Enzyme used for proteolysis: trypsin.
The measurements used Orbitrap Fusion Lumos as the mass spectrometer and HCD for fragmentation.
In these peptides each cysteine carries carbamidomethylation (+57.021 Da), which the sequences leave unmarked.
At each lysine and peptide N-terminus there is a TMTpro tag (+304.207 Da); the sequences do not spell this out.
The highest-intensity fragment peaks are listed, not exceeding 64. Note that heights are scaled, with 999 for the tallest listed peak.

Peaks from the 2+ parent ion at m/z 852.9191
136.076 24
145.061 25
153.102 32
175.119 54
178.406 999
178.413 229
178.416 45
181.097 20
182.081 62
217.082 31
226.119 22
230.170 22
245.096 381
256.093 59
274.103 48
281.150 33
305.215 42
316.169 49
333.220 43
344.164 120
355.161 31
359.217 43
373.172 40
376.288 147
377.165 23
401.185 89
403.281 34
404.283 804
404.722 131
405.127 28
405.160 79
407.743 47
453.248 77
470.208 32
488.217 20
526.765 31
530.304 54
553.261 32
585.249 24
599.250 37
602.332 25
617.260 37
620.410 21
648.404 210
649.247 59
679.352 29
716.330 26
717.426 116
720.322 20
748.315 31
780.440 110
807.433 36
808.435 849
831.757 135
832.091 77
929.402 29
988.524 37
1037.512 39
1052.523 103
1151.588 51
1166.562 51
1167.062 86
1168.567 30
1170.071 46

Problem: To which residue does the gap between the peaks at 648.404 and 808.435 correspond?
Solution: With a residue mass of 160.031, cysteine (C) with carbamidomethylation matches the gap of 160.031.

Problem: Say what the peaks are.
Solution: 136.076 (imm. Y) | 182.081 (y1) | 256.093 (int(GSE-H2O)) | 274.103 (int(GSE)) | 281.150 (y2) | 305.215 (whole tag) | 344.164 (int(PM[+15.9949]V)) | 373.172 (int(VGSE)) | 376.288 (a1) | 401.185 (int(PM[+15.9949]VG)) | 404.283 (b1) | 405.127 (int(CPM[+15.9949])) | 405.160 (int(PFC)) | 488.217 (int(PM[+15.9949]VGS)) | 617.260 (int(PM[+15.9949]VGSE)) | 620.410 (a3) | 648.404 (b3) | 649.247 (int(PFCPM[+15.9949])) | 748.315 (int(PFCPM[+15.9949]V)) | 780.440 (a4) | 808.435 (b4) | 988.524 (b6-CH4SO) | 1052.523 (b6) | 1151.588 (b7)

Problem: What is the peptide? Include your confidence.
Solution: VPFCPM[+15.9949]VGSEVY
How sure: 99%

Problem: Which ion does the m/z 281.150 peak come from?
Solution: m/z: 281.150 | Ion: y2 | Description: the last 2 residues (VY), charge 1+